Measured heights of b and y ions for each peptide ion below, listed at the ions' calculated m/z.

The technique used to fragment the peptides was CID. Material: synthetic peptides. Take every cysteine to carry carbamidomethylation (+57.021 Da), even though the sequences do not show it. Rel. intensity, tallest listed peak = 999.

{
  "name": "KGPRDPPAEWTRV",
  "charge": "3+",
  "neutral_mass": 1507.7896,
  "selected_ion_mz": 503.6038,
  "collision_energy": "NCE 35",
  "peakList": [[186.124,3,"b2"],[188.121,1,"y3^2+"],[220.142,2,"b4^2+"],[274.187,11,"y2"],[277.656,173,"b5^2+"],[281.161,8,"y4^2+"],[283.176,1,"b3"],[326.182,24,"b6^2+"],[345.682,2,"y5^2+"],[375.235,87,"y3"],[381.201,3,"y6^2+"],[410.227,72,"b8^2+"],[429.727,35,"y7^2+"],[439.278,7,"b4"],[474.749,79,"b9^2+"],[478.253,999,"y8^2+"],[535.767,2,"y9^2+"],[554.305,331,"b5"],[561.314,118,"y4"],[567.788,25,"b10^2+"],[613.817,4,"y10^2+"],[618.312,6,"b11^2+"],[651.357,14,"b6"],[662.344,88,"y11^2+"],[690.855,337,"y12^2+"],[696.363,20,"b12^2+"],[748.410,1,"b7"],[761.394,53,"y6"],[819.447,12,"b8"],[858.447,21,"y7"],[948.490,7,"b9"],[955.500,165,"y8"],[1070.526,1,"y9"]]
}

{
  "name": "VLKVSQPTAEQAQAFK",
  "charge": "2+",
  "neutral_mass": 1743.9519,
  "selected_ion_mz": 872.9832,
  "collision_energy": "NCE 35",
  "peakList": [[294.181,13,"y2"],[341.255,29,"b3"],[365.218,25,"y3"],[427.261,3,"b8^2+"],[440.323,151,"b4"],[493.277,23,"y4"],[497.254,3,"y9^2+"],[527.301,48,"b10^2+"],[527.355,48,"b5"],[545.780,5,"y10^2+"],[564.314,26,"y5"],[591.330,1,"b11^2+"],[653.325,3,"y12^2+"],[655.414,294,"b6"],[690.878,3,"b13^2+"],[692.373,53,"y6"],[726.396,36,"b14^2+"],[752.466,27,"b7"],[766.907,297,"y14^2+"],[799.930,27,"b15^2+"],[821.415,55,"y7"],[823.449,48,"y15^2+"],[853.514,14,"b8"],[892.452,36,"y8"],[924.551,25,"b9"],[993.500,40,"y9"],[1053.594,38,"b10"],[1090.553,999,"y10"],[1181.652,25,"b11"],[1218.611,100,"y11"],[1252.690,32,"b12"],[1305.643,403,"y12"],[1380.748,36,"b13"],[1404.712,176,"y13"],[1451.785,27,"b14"],[1532.807,8,"y14"],[1598.854,26,"b15"]]
}

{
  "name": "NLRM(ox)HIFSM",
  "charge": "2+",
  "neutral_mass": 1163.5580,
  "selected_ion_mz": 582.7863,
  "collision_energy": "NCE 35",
  "peakList": [[228.134,10,"b2"],[237.090,106,"y2"],[266.139,2,"b4^2+"],[334.668,102,"b5^2+"],[384.159,213,"y3"],[384.235,213,"b3"],[391.172,504,"y6^2+"],[391.211,504,"b6^2+"],[464.745,999,"b7^2+"],[469.223,62,"y7^2+"],[497.243,43,"y4"],[508.261,661,"b8^2+"],[525.765,40,"y8^2+"],[531.271,86,"b4"],[634.302,29,"y5"],[668.330,332,"b5"],[781.337,654,"y6"],[781.414,654,"b6"],[928.482,76,"b7"],[937.438,53,"y7"],[1015.514,16,"b8"],[1050.522,1,"y8"]]
}

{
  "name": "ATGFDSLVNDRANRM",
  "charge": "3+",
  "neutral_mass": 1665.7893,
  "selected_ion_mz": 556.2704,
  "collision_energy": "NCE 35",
  "peakList": [[173.092,41,"b2"],[230.114,8,"b3"],[246.123,4,"y4^2+"],[306.159,6,"y2"],[324.174,13,"y5^2+"],[377.182,24,"b4"],[381.687,13,"y6^2+"],[420.202,4,"y3"],[438.709,41,"y7^2+"],[488.243,143,"y8^2+"],[491.239,32,"y4"],[492.209,74,"b5"],[544.785,172,"y9^2+"],[579.241,13,"b6"],[588.301,137,"y10^2+"],[588.786,95,"b11^2+"],[624.304,9,"b12^2+"],[645.815,300,"y11^2+"],[647.341,17,"y5"],[681.326,12,"b13^2+"],[692.325,20,"b7"],[719.349,218,"y12^2+"],[747.860,999,"y13^2+"],[759.376,35,"b14^2+"],[762.368,2,"y6"],[791.393,8,"b8"],[798.383,45,"y14^2+"],[876.410,1,"y7"],[905.436,2,"b9"],[975.479,3,"y8"],[1020.463,1,"b10"],[1088.563,1,"y9"]]
}

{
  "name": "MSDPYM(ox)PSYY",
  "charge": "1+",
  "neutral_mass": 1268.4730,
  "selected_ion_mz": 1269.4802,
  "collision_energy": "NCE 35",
  "peakList": [[431.159,10,"b4"],[432.177,4,"y3"],[529.229,177,"y4"],[594.223,19,"b5"],[676.265,136,"y5"],[741.258,972,"b6"],[838.311,25,"b7"],[839.328,12,"y6"],[925.343,125,"b8"],[936.381,545,"y7"],[1051.408,192,"y8"],[1088.406,999,"b9"],[1138.440,11,"y9"]]
}

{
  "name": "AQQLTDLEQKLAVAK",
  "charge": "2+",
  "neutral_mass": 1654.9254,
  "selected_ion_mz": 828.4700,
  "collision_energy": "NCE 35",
  "peakList": [[317.218,146,"y3"],[328.162,231,"b3"],[379.250,24,"y7^2+"],[388.255,238,"y4"],[441.246,237,"b4"],[500.314,25,"y9^2+"],[501.340,189,"y5"],[542.293,84,"b5"],[557.827,33,"y10^2+"],[578.304,61,"b10^2+"],[608.351,45,"y11^2+"],[629.434,175,"y6"],[657.320,168,"b6"],[664.893,150,"y12^2+"],[670.364,224,"b12^2+"],[728.922,626,"y13^2+"],[755.417,82,"b14^2+"],[757.493,326,"y7"],[770.404,169,"b7"],[792.951,107,"y14^2+"],[886.536,470,"y8"],[899.447,202,"b8"],[999.620,695,"y9"],[1027.505,171,"b9"],[1114.647,626,"y10"],[1155.600,79,"b10"],[1215.694,999,"y11"],[1268.684,219,"b11"],[1328.778,403,"y12"],[1339.722,289,"b12"],[1438.790,509,"b13"],[1456.837,170,"y13"],[1509.827,172,"b14"]]
}

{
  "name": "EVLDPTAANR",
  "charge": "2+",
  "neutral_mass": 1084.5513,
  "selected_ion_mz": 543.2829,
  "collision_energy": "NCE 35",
  "peakList": [[175.119,65,"y1"],[229.118,204,"b2"],[266.646,2,"y5^2+"],[289.162,59,"y2"],[315.172,243,"y6^2+"],[342.202,43,"b3"],[360.199,133,"y3"],[372.685,89,"y7^2+"],[429.227,99,"y8^2+"],[431.236,86,"y4"],[457.229,158,"b4"],[478.762,15,"y9^2+"],[532.284,45,"y5"],[554.282,3,"b5"],[629.337,999,"y6"],[655.330,8,"b6"],[726.367,21,"b7"],[744.363,259,"y7"],[797.404,23,"b8"],[857.448,194,"y8"],[911.447,31,"b9"]]
}

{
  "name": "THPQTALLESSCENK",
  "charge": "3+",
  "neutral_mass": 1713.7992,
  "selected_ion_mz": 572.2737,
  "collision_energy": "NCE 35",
  "peakList": [[239.114,35,"b2"],[261.156,44,"y2"],[275.618,6,"y4^2+"],[283.140,5,"b5^2+"],[318.659,36,"b6^2+"],[319.134,34,"y5^2+"],[336.167,32,"b3"],[362.650,77,"y6^2+"],[375.201,226,"b7^2+"],[390.198,50,"y3"],[427.171,90,"y7^2+"],[431.743,442,"b8^2+"],[464.225,21,"b4"],[483.713,136,"y8^2+"],[496.264,999,"b9^2+"],[539.780,524,"b10^2+"],[540.255,524,"y9^2+"],[550.229,230,"y4"],[565.273,28,"b5"],[583.296,54,"b11^2+"],[626.298,20,"y11^2+"],[636.310,187,"b6"],[637.261,313,"y5"],[663.311,108,"b12^2+"],[690.327,66,"y12^2+"],[724.293,426,"y6"],[727.833,185,"b13^2+"],[738.854,56,"y13^2+"],[749.394,430,"b7"],[784.854,310,"b14^2+"],[807.383,6,"y14^2+"],[853.336,290,"y7"],[862.478,165,"b8"],[966.420,63,"y8"],[991.521,61,"b9"],[1078.553,3,"b10"],[1079.504,15,"y9"],[1150.541,1,"y10"],[1454.658,1,"b13"]]
}

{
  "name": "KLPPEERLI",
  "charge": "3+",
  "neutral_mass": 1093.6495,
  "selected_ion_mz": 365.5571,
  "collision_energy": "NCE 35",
  "peakList": [[132.102,134,"y1"],[170.123,11,"b3^2+"],[201.147,25,"y3^2+"],[218.650,105,"b4^2+"],[242.186,294,"b2"],[245.186,46,"y2"],[265.668,79,"y4^2+"],[283.171,591,"b5^2+"],[330.190,73,"y5^2+"],[339.239,542,"b3"],[378.716,77,"y6^2+"],[401.287,212,"y3"],[425.743,86,"b7^2+"],[427.243,537,"y7^2+"],[436.292,262,"b4"],[482.285,757,"b8^2+"],[530.330,999,"y4"],[565.334,92,"b5"],[659.372,112,"y5"],[694.377,2,"b6"],[756.425,4,"y6"]]
}

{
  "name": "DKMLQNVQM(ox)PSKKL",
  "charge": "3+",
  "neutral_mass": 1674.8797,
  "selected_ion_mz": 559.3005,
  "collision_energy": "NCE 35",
  "peakList": [[188.088,2,"b3^2+"],[238.166,4,"y4^2+"],[244.129,88,"b2"],[260.197,81,"y2"],[286.692,37,"y5^2+"],[360.210,27,"y6^2+"],[365.681,37,"b6^2+"],[375.170,111,"b3"],[388.292,29,"y3"],[415.215,96,"b7^2+"],[424.239,49,"y7^2+"],[473.773,66,"y8^2+"],[475.324,70,"y4"],[479.245,94,"b8^2+"],[488.254,189,"b4"],[552.762,144,"b9^2+"],[572.377,197,"y5"],[594.824,104,"y10^2+"],[601.289,24,"b10^2+"],[616.312,101,"b5"],[644.805,23,"b11^2+"],[651.366,414,"y11^2+"],[708.852,47,"b12^2+"],[716.886,999,"y12^2+"],[719.412,126,"y6"],[730.355,108,"b6"],[772.900,161,"b13^2+"],[780.934,19,"y13^2+"],[829.424,67,"b7"],[847.471,55,"y7"],[946.539,8,"y8"],[957.482,28,"b8"],[1060.582,10,"y9"],[1104.518,13,"b9"],[1201.570,1,"b10"],[1288.602,2,"b11"],[1301.725,3,"y11"]]
}

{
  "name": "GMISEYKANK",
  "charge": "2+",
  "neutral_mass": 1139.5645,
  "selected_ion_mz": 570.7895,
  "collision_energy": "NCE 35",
  "peakList": [[189.069,112,"b2"],[261.156,43,"y2"],[302.153,93,"b3"],[312.179,16,"y5^2+"],[332.193,120,"y3"],[376.701,10,"y6^2+"],[389.185,52,"b4"],[405.197,18,"b7^2+"],[420.217,227,"y7^2+"],[440.715,1,"b8^2+"],[460.288,84,"y4"],[476.759,825,"y8^2+"],[497.737,3,"b9^2+"],[518.228,37,"b5"],[542.279,59,"y9^2+"],[623.351,326,"y5"],[681.291,40,"b6"],[752.394,219,"y6"],[809.386,22,"b7"],[839.426,999,"y7"],[880.423,80,"b8"],[952.510,210,"y8"],[994.466,111,"b9"]]
}

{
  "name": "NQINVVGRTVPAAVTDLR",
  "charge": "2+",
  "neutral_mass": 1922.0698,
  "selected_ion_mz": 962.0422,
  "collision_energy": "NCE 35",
  "peakList": [[288.203,438,"y2"],[356.193,32,"b3"],[403.230,16,"y3"],[470.236,28,"b4"],[471.274,12,"y9^2+"],[504.278,15,"y4"],[541.309,9,"b10^2+"],[569.304,34,"b5"],[603.346,21,"y5"],[625.354,7,"b12^2+"],[628.359,8,"y12^2+"],[660.873,9,"b13^2+"],[668.373,31,"b6"],[674.383,24,"y6"],[677.894,13,"y13^2+"],[725.394,4,"b7"],[727.428,37,"y14^2+"],[745.420,16,"y7"],[784.449,14,"y15^2+"],[818.444,14,"b16^2+"],[840.991,60,"y16^2+"],[842.473,180,"y8"],[874.986,10,"b17^2+"],[881.495,64,"b8"],[905.021,29,"y17^2+"],[941.541,182,"y9"],[982.543,22,"b9"],[1042.589,103,"y10"],[1081.611,174,"b10"],[1198.690,13,"y11"],[1249.701,33,"b12"],[1255.712,5,"y12"],[1320.738,39,"b13"],[1419.807,46,"b14"],[1520.854,18,"b15"],[1567.891,2,"y15"],[1635.881,999,"b16"],[1680.976,5,"y16"],[1748.965,44,"b17"]]
}

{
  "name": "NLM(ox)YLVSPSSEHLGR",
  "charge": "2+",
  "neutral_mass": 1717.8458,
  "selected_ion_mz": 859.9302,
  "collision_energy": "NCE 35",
  "peakList": [[345.224,15,"y3"],[375.170,69,"b3"],[393.199,1,"y7^2+"],[482.283,54,"y4"],[485.241,3,"y9^2+"],[538.233,87,"b4"],[591.317,9,"y11^2+"],[611.326,21,"y5"],[651.317,195,"b5"],[672.849,8,"y12^2+"],[698.358,32,"y6"],[744.364,2,"b13^2+"],[746.367,138,"y13^2+"],[750.385,229,"b6"],[785.390,37,"y7"],[802.909,37,"y14^2+"],[837.417,119,"b7"],[882.443,543,"y8"],[934.470,7,"b8"],[969.475,999,"y9"],[1021.502,4,"b9"],[1068.543,436,"y10"],[1108.534,4,"b10"],[1181.627,151,"y11"],[1237.577,13,"b11"],[1344.691,102,"y12"],[1374.636,27,"b12"],[1487.720,39,"b13"],[1491.726,13,"y13"],[1544.741,13,"b14"]]
}